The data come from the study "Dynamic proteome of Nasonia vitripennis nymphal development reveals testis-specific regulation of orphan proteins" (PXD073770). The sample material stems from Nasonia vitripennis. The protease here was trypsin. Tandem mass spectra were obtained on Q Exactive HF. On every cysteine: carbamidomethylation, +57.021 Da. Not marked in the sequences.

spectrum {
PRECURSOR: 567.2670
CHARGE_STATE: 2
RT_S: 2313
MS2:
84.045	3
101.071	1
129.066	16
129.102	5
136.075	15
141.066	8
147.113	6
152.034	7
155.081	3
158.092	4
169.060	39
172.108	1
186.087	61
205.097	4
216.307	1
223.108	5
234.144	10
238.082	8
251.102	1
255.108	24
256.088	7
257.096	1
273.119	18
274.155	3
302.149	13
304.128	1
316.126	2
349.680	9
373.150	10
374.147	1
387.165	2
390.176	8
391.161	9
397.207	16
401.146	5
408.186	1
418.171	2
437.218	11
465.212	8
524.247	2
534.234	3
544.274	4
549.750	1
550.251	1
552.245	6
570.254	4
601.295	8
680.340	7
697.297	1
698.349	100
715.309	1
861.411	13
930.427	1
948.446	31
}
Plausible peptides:
- GQSYPGFYSK, confident, 99%
Modified residues: none
Calculated mass: 1132.5189 Da
Share of listed intensity explained: 79%
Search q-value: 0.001
Peptide ends: one end was not made by the enzyme
Order not shown by the fragments: G1-Q2
Labelled peaks: [(147.11, "y1"), (234.14, "y2"), (397.21, "y3"), (544.27, "y4"), (601.30, "y5"), (698.35, "y6"), (349.68, "y6²⁺"), (861.41, "y7"), (948.45, "y8"), (186.09, "b2"), (273.12, "b3"), (129.10, "y1-H2O"), (680.34, "y6-H2O"), (930.43, "y8-H2O"), (169.06, "b2-NH3"), (255.11, "b3-H2O"), (256.09, "b3-NH3"), (418.17, "b4-H2O"), (158.09, "a2"), (155.08, "internal PG"), (205.10, "internal GF"), (223.11, "internal SY-CO"), (251.10, "internal SY"), (302.15, "internal PGF"), (465.21, "internal YPGF"), (552.25, "internal PGFYS"), (84.05, "Q-NH3 immonium"), (101.07, "Q immonium"), (136.08, "Y immonium")]